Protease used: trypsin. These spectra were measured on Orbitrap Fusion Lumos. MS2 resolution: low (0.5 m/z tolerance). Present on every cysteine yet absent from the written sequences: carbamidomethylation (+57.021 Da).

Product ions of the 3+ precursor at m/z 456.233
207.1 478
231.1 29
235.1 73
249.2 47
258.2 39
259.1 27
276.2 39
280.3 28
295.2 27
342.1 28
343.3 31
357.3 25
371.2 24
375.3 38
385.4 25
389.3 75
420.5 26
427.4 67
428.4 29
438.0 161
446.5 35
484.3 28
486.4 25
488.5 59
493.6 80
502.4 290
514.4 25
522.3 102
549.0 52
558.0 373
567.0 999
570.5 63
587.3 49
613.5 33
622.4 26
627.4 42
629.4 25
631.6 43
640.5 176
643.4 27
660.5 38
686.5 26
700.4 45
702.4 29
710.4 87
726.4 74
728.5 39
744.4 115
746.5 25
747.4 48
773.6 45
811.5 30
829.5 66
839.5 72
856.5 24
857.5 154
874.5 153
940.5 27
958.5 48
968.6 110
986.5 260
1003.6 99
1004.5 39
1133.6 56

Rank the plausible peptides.
SFEETIRDLEK
Posterior probability: 99%

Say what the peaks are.
207.1: a2
235.1: b2
258.2: y2-H2O
276.2: y2
389.3: y3
438.0: y7(2+)
486.4: y4-H2O
502.4: y8(2+)
558.0: y9-H2O(2+)
567.0: y9(2+)
640.5: y10(2+)
643.4: y5-NH3
660.5: y5
773.6: y6
856.5: y7-H2O
857.5: y7-NH3
874.5: y7
986.5: y8-NH3
1003.6: y8
1004.5: y8 13C

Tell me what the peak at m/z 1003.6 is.
m/z 1003.6 represents y8, namely the last 8 residues (ETIRDLEK), charge 1+.

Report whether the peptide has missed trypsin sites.
The sequence shows 1: after R7.